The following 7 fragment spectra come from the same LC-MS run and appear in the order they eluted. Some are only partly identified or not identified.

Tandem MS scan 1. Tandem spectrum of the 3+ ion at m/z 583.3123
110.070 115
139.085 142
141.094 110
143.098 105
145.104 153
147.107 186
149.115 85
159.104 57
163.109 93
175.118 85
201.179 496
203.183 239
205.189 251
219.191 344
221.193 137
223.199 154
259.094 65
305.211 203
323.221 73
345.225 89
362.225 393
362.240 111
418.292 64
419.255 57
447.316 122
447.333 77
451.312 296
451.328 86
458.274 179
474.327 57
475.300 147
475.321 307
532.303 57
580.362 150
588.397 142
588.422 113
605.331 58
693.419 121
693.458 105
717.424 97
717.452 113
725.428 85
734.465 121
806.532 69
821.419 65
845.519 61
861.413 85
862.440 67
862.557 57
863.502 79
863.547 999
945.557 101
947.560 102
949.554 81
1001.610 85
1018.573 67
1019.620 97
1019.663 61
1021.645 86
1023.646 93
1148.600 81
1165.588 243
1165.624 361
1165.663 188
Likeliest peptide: (itraq8)-SGSSTPDSPGIPSVR
Probability: 0.70
Lower-ranked matches: none of these [0.30]
Precursor neutral mass: 1746.915 Da
Ion assignments:
* 175.118 = y1
* 458.274 = y4
* 725.428 = y7
* 821.419 = b6
* 605.331 = b4-18
* 305.211 = cleaved tag

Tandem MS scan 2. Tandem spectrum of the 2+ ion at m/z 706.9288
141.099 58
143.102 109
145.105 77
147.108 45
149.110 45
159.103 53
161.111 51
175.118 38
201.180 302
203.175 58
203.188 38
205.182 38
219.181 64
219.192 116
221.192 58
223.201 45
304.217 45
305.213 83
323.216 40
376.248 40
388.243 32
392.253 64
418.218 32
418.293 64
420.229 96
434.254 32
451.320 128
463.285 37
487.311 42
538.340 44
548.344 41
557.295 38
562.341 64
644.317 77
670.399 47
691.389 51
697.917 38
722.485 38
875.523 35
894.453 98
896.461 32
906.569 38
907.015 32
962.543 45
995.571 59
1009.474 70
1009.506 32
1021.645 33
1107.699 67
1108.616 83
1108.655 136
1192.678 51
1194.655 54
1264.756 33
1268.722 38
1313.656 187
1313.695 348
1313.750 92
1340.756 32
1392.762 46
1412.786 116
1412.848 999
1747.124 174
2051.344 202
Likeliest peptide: (itraq8)-SAVEALSK(itraq8)
Probability: 0.90
Modifications: an iTRAQ 8-plex tag on the N-terminus and an iTRAQ 8-plex tag on K8
Theoretical neutral mass: 1411.8496 Da
Explained intensity: 10%
Precursor neutral mass: 1411.843 Da
Ion assignments:
* 451.320 = y1
* 538.340 = y2
* 722.485 = y4
* 463.285 = b2
* 562.341 = b3
* 691.389 = b4
* 875.523 = b6
* 962.543 = b7
* 697.917 = parent-18^2
* 305.213 = cleaved tag

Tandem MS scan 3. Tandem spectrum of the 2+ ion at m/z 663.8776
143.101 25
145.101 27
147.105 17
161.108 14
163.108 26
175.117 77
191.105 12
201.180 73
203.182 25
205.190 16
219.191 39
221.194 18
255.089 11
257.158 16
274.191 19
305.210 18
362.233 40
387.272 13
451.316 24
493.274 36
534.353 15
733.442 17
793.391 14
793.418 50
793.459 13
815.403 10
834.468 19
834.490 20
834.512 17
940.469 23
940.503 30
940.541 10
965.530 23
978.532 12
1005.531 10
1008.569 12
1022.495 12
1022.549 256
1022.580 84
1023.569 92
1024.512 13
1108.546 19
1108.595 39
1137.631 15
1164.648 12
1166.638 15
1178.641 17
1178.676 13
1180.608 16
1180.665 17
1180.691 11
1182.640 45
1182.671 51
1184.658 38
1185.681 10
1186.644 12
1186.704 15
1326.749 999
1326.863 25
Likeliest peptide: (itraq8)-GMTAQFLVR
Probability: 0.90
Modifications: an iTRAQ 8-plex tag on the N-terminus
Theoretical neutral mass: 1325.7432 Da
Explained intensity: 50%
Precursor neutral mass: 1325.741 Da
Ion assignments:
* 175.117 = y1
* 274.191 = y2
* 387.272 = y3
* 733.442 = y6
* 834.490 = y7
* 965.530 = y8
* 362.233 = b1
* 493.274 = b2
* 793.418 = b5
* 940.503 = b6
* 257.158 = y2-17
* 1326.749 = parent

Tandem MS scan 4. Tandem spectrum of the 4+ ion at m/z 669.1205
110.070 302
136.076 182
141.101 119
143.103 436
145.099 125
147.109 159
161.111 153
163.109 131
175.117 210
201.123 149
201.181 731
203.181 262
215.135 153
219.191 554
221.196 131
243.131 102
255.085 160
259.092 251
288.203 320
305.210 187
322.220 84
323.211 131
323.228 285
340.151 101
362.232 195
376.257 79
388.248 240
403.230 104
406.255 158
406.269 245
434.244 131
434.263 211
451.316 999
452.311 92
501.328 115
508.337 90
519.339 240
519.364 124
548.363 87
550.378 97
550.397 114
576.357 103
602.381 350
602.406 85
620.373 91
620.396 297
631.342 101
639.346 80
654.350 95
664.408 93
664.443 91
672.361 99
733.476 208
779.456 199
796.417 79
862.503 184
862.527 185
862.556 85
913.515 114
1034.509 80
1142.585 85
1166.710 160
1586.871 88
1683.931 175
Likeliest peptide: (itraq8)-EHTVIESK(itraq8)PEHFLDDLR
Probability: 0.90
Modifications: an iTRAQ 8-plex tag on the N-terminus and an iTRAQ 8-plex tag on K8
Theoretical neutral mass: 2672.4383 Da
Explained intensity: 10%
Precursor neutral mass: 2672.453 Da
Ion assignments:
* 175.117 = y1
* 288.203 = y2
* 403.230 = y3
* 631.342 = y5
* 672.361 = b3
* 654.350 = b3-18
* 110.070 = Imm-H

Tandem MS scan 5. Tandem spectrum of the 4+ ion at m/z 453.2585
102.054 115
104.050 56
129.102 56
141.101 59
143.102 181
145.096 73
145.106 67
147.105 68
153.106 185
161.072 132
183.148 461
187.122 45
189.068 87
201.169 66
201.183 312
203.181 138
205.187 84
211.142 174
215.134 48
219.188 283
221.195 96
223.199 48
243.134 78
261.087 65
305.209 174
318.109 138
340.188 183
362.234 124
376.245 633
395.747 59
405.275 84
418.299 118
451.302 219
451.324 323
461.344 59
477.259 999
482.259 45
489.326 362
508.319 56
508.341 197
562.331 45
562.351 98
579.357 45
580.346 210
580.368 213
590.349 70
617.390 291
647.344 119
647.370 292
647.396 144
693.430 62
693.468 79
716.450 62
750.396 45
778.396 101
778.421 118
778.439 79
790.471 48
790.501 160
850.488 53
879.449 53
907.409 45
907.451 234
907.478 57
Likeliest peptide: (itraq8)-GDLGMEIPIEK(itraq8)
Probability: 0.99
Modifications: an iTRAQ 8-plex tag on the N-terminus and an iTRAQ 8-plex tag on K11
Theoretical neutral mass: 1809.0167 Da
Explained intensity: 31%
Species: Arachis hypogaea
Precursor neutral mass: 1809.005 Da
Ion assignments:
* 451.324 = y1
* 580.368 = y2
* 790.501 = y4
* 395.747 = y4^2
* 362.234 = b1
* 477.259 = b2
* 590.349 = b3
* 647.370 = b4
* 778.396 = b5
* 907.451 = b6
* 562.351 = a3
* 340.188 = int(EIP)
* 102.054 = Imm-E

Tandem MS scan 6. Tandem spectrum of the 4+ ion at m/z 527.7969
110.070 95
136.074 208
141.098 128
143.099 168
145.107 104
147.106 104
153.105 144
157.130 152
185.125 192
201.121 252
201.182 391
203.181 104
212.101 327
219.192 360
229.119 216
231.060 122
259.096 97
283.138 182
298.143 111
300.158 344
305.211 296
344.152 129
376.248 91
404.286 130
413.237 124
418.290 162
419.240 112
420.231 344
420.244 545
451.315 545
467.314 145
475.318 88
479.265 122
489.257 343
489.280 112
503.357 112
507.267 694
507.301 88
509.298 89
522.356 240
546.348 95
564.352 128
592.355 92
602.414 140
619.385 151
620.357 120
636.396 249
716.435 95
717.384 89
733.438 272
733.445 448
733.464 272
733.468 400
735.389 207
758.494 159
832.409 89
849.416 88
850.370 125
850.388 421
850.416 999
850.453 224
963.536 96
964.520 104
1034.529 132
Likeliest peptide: (itraq8)-DSLDDLALDIPNAK(itraq8)
Probability: 0.99
Modifications: an iTRAQ 8-plex tag on the N-terminus and an iTRAQ 8-plex tag on K14
Theoretical neutral mass: 2107.1622 Da
Explained intensity: 41%
Precursor neutral mass: 2107.158 Da
Ion assignments:
* 451.315 = y1
* 522.356 = y2
* 636.396 = y3
* 733.445 = y4
* 420.244 = b1
* 507.267 = b2
* 620.357 = b3
* 735.389 = b4
* 850.416 = b5
* 1034.529 = b7
* 716.435 = y4-17
* 489.257 = b2-18
* 717.384 = b4-18
* 832.409 = b5-18
* 592.355 = a3
* 283.138 = int(PNA)
* 413.237 = int(DLAL)
* 305.211 = cleaved tag

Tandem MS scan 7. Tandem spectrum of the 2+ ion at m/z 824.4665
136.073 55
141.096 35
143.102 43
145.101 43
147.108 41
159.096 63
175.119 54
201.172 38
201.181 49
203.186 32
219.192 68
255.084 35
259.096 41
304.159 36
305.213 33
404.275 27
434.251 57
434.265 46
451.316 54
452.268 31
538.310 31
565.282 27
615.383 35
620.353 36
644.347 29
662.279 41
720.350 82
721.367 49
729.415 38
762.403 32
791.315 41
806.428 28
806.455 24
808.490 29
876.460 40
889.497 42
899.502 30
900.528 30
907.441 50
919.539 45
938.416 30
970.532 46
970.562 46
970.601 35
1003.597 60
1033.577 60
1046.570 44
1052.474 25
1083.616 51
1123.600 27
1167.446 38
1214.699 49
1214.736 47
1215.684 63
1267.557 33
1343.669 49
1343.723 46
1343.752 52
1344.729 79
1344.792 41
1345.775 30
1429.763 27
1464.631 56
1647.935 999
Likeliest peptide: (itraq8)-EMLAGINPVMIR
Probability: 0.90
Modifications: an iTRAQ 8-plex tag on the N-terminus
Theoretical neutral mass: 1646.9155 Da
Explained intensity: 13%
Precursor neutral mass: 1646.918 Da
Ion assignments:
* 175.119 = y1
* 729.415 = y6
* 899.502 = y8
* 970.562 = y9
* 1083.616 = y10
* 434.251 = b1
* 806.428 = b5
* 919.539 = b6
* 1033.577 = b7
* 1343.723 = b10-17
* 305.213 = cleaved tag

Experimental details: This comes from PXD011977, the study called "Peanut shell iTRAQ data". Organism(s): Arachis hypogaea. Proteins were cut into peptides with trypsin. Which instrument? TripleTOF 5600.